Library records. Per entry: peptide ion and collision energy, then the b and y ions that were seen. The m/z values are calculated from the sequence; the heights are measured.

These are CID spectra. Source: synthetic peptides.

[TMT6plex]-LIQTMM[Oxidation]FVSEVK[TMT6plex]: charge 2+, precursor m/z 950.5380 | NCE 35
343.254 <666> [b1]  376.276 <999> [y1]  456.338 <666> [b2]  475.344 <666> [y2]  584.397 <666> [b3]
685.445 <333> [b4]  691.419 <999> [y4]  790.487 <333> [y5]  816.485 <666> [b5]  937.556 <333> [y6]
1209.657 <333> [b8]  1444.738 <333> [y10]  1524.800 <666> [b11]  1557.822 <333> [y11]

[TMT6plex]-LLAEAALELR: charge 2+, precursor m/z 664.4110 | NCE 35
288.203 <629> [y2]  343.254 <320> [b1]  401.227 <110> [y7^2]  417.246 <20> [y3]  456.338 <320> [b2]
527.375 <190> [b3]  530.330 <60> [y4]  601.367 <70> [y5]  656.418 <290> [b4]  672.404 <270> [y6]
727.455 <280> [b5]  798.492 <589> [b6]  801.446 <170> [y7]  872.484 <450> [y8]  911.576 <340> [b7]
985.568 <629> [y9]  1040.619 <999> [b8]  1153.703 <90> [b9]

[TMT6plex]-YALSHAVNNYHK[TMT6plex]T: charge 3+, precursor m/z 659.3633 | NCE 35
307.695 <30> [y3^2]  389.226 <10> [y4^2]  393.234 <40> [b1]  401.226 <170> [b5^2]  436.745 <280> [b6^2]
446.248 <20> [y5^2]  464.271 <30> [b2]  477.323 <190> [y2]  486.279 <160> [b7^2]  503.269 <60> [y6^2]
543.301 <160> [b8^2]  552.804 <100> [y7^2]  577.355 <240> [b3]  600.322 <999> [b9^2]  614.382 <509> [y3]
664.387 <90> [b4]  681.854 <230> [b10^2]  700.368 <20> [y10^2]  750.383 <140> [b11^2]  756.910 <30> [y11^2]
777.446 <120> [y4]  792.428 <30> [y12^2]  801.446 <90> [b5]  872.483 <90> [b6]  891.489 <50> [y5]
971.551 <80> [b7]  1005.531 <90> [y6]  1085.594 <20> [b8]  1104.600 <30> [y7]  1175.637 <10> [y8]
1199.637 <10> [b9]

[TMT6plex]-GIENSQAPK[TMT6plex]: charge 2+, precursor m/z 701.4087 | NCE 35
287.192 <80> [b1]  376.276 <320> [y1]  380.232 <10> [y5^2]  400.276 <140> [b2]  473.328 <999> [y2]
501.775 <80> [y7^2]  529.318 <280> [b3]  544.366 <230> [y3]  643.361 <230> [b4]  672.424 <120> [y4]
730.393 <120> [b5]  759.456 <130> [y5]  858.452 <370> [b6]  873.499 <200> [y6]  929.489 <689> [b7]
1002.542 <130> [y7]  1026.542 <90> [b8]  1115.626 <30> [y8]

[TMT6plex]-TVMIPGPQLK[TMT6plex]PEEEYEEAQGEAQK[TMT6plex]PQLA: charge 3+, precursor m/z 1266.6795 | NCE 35
428.250 <20> [y4]  430.286 <140> [b2]  557.327 <20> [y8^2]  561.327 <470> [b3]  674.411 <509> [b4]
762.473 <210> [b10^2]  771.464 <20> [b5]  785.508 <90> [y5]  828.485 <40> [b6]  875.521 <50> [b12^2]
895.960 <20> [y14^2]  913.567 <50> [y6]  940.042 <90> [b13^2]  984.604 <150> [y7]  1004.563 <150> [b14^2]
1053.596 <20> [b8]  1086.095 <50> [b15^2]  1113.646 <70> [y8]  1150.616 <140> [b16^2]  1166.681 <60> [b9]
1170.668 <200> [y9]  1215.137 <240> [b17^2]  1250.656 <40> [b18^2]  1298.727 <30> [y10]  1314.685 <190> [b19^2]
1316.679 <90> [y19^2]  1343.196 <40> [b20^2]  1369.764 <90> [y11]  1373.221 <30> [y20^2]  1407.717 <120> [b21^2]
1443.236 <100> [b22^2]  1485.777 <90> [y22^2]  1498.806 <100> [y12]  1507.265 <40> [b23^2]  1514.287 <50> [y23^2]
1523.938 <110> [b10]  1562.814 <999> [y24^2]  1619.356 <90> [y25^2]  1627.849 <70> [y13]  1684.876 <30> [y26^2]
1685.894 <140> [b24^2]  1734.420 <20> [b25^2]  1790.912 <30> [y14]  1919.955 <10> [y15]

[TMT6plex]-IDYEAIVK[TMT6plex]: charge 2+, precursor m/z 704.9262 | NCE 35
343.254 <270> [b1]  376.276 <420> [y1]  458.281 <999> [b2]  475.344 <430> [y2]  476.289 <90> [y6^2]
533.803 <719> [y7^2]  588.428 <230> [y3]  621.345 <160> [b3]  659.465 <480> [y4]  750.387 <420> [b4]
788.508 <210> [y5]  821.424 <360> [b5]  934.508 <480> [b6]  951.571 <869> [y6]  1033.577 <290> [b7]
1066.598 <559> [y7]

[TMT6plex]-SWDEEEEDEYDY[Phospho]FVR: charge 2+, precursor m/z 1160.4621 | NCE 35
421.256 <50> [y3]  503.282 <80> [b2]  593.726 <10> [y8^2]  618.308 <909> [b3]  658.248 <40> [y9^2]
664.285 <669> [y4]  747.351 <340> [b4]  779.312 <60> [y5]  787.290 <50> [y11^2]  851.811 <30> [y12^2]
876.394 <310> [b5]  909.325 <50> [y13^2]  942.376 <330> [y6]  1002.365 <70> [y14^2]  1005.436 <260> [b6]
1071.418 <400> [y7]  1134.479 <480> [b7]  1186.445 <280> [y8]  1249.506 <999> [b8]  1315.488 <60> [y9]
1378.548 <290> [b9]  1444.530 <160> [y10]  1541.612 <160> [b10]  1573.573 <40> [y11]  1656.639 <500> [b11]
1702.616 <150> [y12]  1817.643 <110> [y13]  1899.668 <40> [b12]

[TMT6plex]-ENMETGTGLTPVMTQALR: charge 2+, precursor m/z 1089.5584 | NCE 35
359.240 <110> [y3]  473.256 <270> [b2]  487.299 <50> [y4]  588.346 <100> [y5]  604.296 <220> [b3]
719.387 <160> [y6]  723.393 <20> [y14^2]  733.339 <559> [b4]  818.455 <30> [y7]  834.386 <250> [b5]
891.408 <190> [b6]  915.508 <999> [y8]  992.456 <230> [b7]  1016.556 <450> [y9]  1049.477 <410> [b8]
1129.640 <120> [y10]  1162.561 <460> [b9]  1186.661 <380> [y11]  1263.609 <619> [b10]  1287.709 <190> [y12]
1344.730 <460> [y13]  1360.662 <20> [b11]  1445.778 <529> [y14]  1459.730 <130> [b12]  1574.821 <180> [y15]
1590.771 <80> [b13]  1691.818 <30> [b14]  1705.861 <120> [y16]  1819.904 <180> [y17]  1890.914 <40> [b16]

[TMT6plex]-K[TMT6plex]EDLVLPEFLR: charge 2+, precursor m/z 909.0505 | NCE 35
435.271 <130> [y3]  522.329 <60> [b5^2]  564.314 <20> [y4]  578.871 <130> [b6^2]  587.428 <110> [b1]
627.397 <20> [b7^2]  661.367 <210> [y5]  691.918 <170> [b8^2]  716.471 <110> [b2]  765.453 <100> [b9^2]
774.451 <110> [y6]  821.995 <80> [b10^2]  831.498 <999> [b3]  873.519 <90> [y7]  944.582 <90> [b4]
986.603 <669> [y8]  1043.650 <230> [b5]  1101.630 <110> [y9]  1156.734 <290> [b6]  1230.673 <120> [y10]
1253.787 <10> [b7]  1382.830 <140> [b8]  1529.898 <30> [b9]  1642.982 <120> [b10]

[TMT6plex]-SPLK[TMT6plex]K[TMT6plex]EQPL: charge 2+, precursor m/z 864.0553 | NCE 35
317.202 <50> [b1]  527.339 <30> [b3]  600.889 <20> [y6^2]  621.431 <120> [b5^2]  657.431 <10> [y7^2]
685.952 <400> [b6^2]  705.958 <400> [y8^2]  749.982 <999> [b7^2]  798.508 <50> [b8^2]  843.514 <60> [y5]
884.597 <40> [b4]  1200.772 <30> [y6]  1241.855 <10> [b5]  1313.856 <10> [y7]  1370.897 <40> [b6]
1410.908 <120> [y8]  1498.956 <40> [b7]

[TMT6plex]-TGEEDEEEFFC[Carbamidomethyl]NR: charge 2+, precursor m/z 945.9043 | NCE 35
331.218 <51> [b1]  388.239 <41> [b2]  449.193 <41> [y3]  517.282 <185> [b3]  596.261 <82> [y4]
646.325 <165> [b4]  743.329 <412> [y5]  761.352 <999> [b5]  872.372 <278> [y6]  890.394 <227> [b6]
1001.415 <206> [y7]  1019.437 <268> [b7]  1130.457 <783> [y8]  1148.479 <453> [b8]  1245.484 <165> [y9]
1295.548 <206> [b9]  1374.527 <134> [y10]  1442.616 <134> [b10]  1503.569 <21> [y11]  1560.591 <124> [y12]
1602.647 <31> [b11]  1716.690 <113> [b12]

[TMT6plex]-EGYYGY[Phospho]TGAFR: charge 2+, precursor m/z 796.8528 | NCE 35
322.187 <210> [y2]  359.213 <410> [b1]  393.224 <110> [y3]  416.234 <310> [b2]  450.246 <180> [y4]
507.708 <30> [y8^2]  551.294 <619> [y5]  579.298 <719> [b3]  617.750 <30> [y10^2]  742.361 <789> [b4]
799.382 <90> [b5]  851.345 <679> [y7]  1014.408 <889> [y8]  1042.412 <290> [b6]  1143.460 <150> [b7]
1177.471 <210> [y9]  1200.481 <240> [b8]  1234.493 <999> [y10]  1271.518 <649> [b9]  1418.587 <619> [b10]

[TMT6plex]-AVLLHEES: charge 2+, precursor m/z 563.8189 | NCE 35
364.135 <10> [y3]  382.255 <280> [b5^2]  400.276 <40> [b2]  446.776 <649> [b6^2]  501.194 <80> [y4]
511.298 <999> [b7^2]  513.360 <80> [b3]  614.278 <20> [y5]  626.444 <280> [b4]  763.503 <130> [b5]
892.545 <10> [b6]

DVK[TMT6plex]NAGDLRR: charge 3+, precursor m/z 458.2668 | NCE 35
166.114 <48> [y2^2]  175.119 <571> [y1]  215.103 <71> [b2]  222.656 <999> [y3^2]  280.169 <71> [y4^2]
286.684 <95> [b3^2]  308.680 <119> [y5^2]  331.220 <167> [y2]  344.198 <190> [y6^2]  379.224 <190> [b5^2]
401.220 <238> [y7^2]  407.735 <119> [b6^2]  444.304 <881> [y3]  521.790 <48> [b8^2]  559.331 <285> [y4]
572.361 <285> [b3]  579.849 <119> [y8^2]  599.841 <714> [b9^2]  616.353 <119> [y5]  629.383 <71> [y9^2]
686.403 <71> [b4]  687.390 <71> [y6]  757.441 <24> [b5]  814.462 <71> [b6]  929.489 <357> [b7]